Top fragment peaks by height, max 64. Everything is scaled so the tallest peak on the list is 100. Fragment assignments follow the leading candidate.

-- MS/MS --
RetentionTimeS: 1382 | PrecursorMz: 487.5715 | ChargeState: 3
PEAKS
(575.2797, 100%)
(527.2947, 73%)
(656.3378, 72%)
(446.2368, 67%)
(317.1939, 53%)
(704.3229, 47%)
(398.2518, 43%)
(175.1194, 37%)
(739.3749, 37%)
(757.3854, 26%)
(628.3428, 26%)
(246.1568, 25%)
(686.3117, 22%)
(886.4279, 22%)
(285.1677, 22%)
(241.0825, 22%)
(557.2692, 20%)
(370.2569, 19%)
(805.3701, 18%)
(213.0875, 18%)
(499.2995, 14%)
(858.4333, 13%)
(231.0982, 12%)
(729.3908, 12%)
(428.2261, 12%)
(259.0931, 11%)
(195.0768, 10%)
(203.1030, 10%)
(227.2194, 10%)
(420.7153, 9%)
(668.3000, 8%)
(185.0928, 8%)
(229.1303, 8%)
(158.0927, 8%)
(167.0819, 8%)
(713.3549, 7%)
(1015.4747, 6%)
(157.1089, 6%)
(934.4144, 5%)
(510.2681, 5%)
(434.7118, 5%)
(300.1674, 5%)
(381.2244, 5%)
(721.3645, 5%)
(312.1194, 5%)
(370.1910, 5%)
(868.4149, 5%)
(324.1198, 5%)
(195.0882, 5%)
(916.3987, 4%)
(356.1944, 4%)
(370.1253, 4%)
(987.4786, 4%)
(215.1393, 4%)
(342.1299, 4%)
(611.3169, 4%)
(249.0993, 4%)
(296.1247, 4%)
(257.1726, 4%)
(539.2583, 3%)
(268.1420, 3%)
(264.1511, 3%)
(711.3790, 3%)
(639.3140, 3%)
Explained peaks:
- y5, 575.2797
- b4, 527.2947
- b5, 656.3378
- y4, 446.2368
- y3, 317.1939
- y6, 704.3229
- b3, 398.2518
- y1, 175.1194
- b6-H2O, 739.3749
- b6, 757.3854
- a5, 628.3428
- y2, 246.1568
- y6-H2O, 686.3117
- b7, 886.4279
- b2, 285.1677
- internal EE-H2O, 241.0825
- y5-H2O, 557.2692
- a3, 370.2569
- y7, 805.3701
- internal ET-H2O, 213.0875
- a4, 499.2995
- a7, 858.4333
- internal ET, 231.0982
- a6, 729.3908
- y4-H2O, 428.2261
- internal EE, 259.0931
- internal ET-CO, 203.1030
- y2-NH3, 229.1303
- y1-NH3, 158.0927
- b8, 1015.4747
- y1-H2O, 157.1089
- y8, 934.4144
- b4-NH3, 510.2681
- b7-H2O^2+, 434.7118
- y3-NH3, 300.1674
- b3-NH3, 381.2244
- b6-H2O^2+, 370.1910
- b7-H2O, 868.4149
- y8-H2O, 916.3987
- a8, 987.4786
- a2, 257.1726
- b2-NH3, 268.1420
- b4^2+, 264.1511
- b5-NH3, 639.3140
Candidates: {"RQLEETEEEAAR": "very strong, 99%"}
Molecular formula: C58H97N19O25
Calculated mass: 1459.6903 Da
Mass error: +1.6 ppm
Explained intensity: 89%
Bonds covered: 10 of 11
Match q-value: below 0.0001
Order taken from the database: R1-Q2

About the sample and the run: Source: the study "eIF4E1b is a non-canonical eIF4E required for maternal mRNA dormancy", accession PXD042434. The specimen is from Danio rerio. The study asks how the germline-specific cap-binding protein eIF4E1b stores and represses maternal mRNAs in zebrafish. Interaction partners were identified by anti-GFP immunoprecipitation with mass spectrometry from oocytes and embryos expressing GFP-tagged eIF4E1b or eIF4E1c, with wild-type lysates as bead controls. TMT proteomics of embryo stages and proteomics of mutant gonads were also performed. The protein sample was treated with trypsin for digestion. Precursor fragmentation: HCD.